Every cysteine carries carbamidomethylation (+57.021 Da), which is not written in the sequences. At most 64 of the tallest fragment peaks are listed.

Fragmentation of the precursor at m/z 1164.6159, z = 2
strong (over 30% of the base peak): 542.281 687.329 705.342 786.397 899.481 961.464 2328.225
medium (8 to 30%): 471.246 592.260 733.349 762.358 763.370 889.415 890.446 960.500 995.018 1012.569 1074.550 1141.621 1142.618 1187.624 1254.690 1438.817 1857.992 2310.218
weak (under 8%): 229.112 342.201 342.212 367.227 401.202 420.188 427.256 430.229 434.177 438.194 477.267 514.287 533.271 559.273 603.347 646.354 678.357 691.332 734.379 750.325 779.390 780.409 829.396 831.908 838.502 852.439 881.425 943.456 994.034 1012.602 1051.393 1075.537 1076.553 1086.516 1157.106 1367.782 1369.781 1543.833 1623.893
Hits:
- DLIEAYGQAIIELLVQEADPK - 0.99
PTMs: none
Calculated mass: 2327.2260 Da
Explained intensity: 69%
Bond coverage: 15 of 20
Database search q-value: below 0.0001
Neutral mass: 2327.217 Da
Stretches of unproven order: D1-I3, A18-K21
Fragment matches:
prec 2328.23
b6 705.34
b9 961.46
b5 542.28
y6 687.33
y8 899.48
y7 786.40
y11 1254.69
b4 471.25
b10 1074.55
b11 1187.62
y9 1012.57
y10 1141.62
y17 1857.99
y13 1438.82
b7 762.36
int AYGQ 420.19
a5 514.29
y15 1623.89
y12 1367.78
b3 342.20
int LIEA 427.26
y4 430.23
y18^2 994.03
b9-H2O 943.46
y5 559.27

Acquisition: Protease for the digest: trypsin. The spectra were recorded on timsTOF Pro.